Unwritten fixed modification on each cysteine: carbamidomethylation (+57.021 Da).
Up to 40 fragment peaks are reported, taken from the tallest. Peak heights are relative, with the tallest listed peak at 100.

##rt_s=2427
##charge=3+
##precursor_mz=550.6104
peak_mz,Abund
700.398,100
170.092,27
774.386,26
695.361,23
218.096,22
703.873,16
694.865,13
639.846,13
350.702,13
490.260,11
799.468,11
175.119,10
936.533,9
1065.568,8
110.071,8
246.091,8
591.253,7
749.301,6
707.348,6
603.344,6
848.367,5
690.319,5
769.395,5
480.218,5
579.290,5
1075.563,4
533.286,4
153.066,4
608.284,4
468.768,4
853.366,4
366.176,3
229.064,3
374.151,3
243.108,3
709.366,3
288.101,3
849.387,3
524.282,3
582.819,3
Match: no reliable match
Measured neutral mass: 1648.809 Da

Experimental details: The material is from Homo sapiens. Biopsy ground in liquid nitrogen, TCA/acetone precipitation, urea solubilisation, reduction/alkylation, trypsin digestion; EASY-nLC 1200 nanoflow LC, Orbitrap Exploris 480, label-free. Digestion: trypsin. MS2 spectra: HCD, acquired on Orbitrap Exploris 480.